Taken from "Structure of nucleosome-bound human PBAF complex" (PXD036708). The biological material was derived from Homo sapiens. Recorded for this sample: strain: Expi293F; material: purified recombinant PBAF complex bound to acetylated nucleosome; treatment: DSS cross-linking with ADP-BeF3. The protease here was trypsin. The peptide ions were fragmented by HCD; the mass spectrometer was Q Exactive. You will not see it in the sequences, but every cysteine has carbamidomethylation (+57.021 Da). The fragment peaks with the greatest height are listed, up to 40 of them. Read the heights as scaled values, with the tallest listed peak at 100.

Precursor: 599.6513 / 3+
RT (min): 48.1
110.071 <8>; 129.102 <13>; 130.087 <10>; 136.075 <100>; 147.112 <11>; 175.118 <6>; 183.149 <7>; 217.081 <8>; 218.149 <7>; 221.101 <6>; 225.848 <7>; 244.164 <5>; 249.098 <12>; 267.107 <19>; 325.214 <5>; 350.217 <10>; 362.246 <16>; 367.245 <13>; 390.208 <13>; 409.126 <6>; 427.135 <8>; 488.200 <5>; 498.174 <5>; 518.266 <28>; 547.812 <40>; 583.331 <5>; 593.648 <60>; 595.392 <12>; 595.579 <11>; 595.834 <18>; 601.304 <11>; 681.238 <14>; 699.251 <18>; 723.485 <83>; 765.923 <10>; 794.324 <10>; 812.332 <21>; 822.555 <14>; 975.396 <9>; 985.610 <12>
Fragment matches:
147.112 y1 +K
244.164 y2 +P
723.485 y6
362.246 y6(2+)
822.555 y7 +V
985.610 y8 +Y
765.923 y13(2+)
267.107 b2 +EH
427.135 b3 +C
498.174 b4 +A
699.251 b6 +SN
812.332 b7 +I
975.396 b8 +Y
488.200 b8(2+)
129.102 y1-18
130.087 y1-17
249.098 b2-18
409.126 b3-18
681.238 b6-18
794.324 b7-18
593.648 prec-18(3+)
367.245 int. PIR
110.071 immonium H
136.075 immonium Y
Proposed sequence: EHCASNIYVPIRLPK [99%]
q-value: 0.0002 | Source protein: Actin-related protein 5 (ACTR5, Q9H9F9) | Taxon: Homo sapiens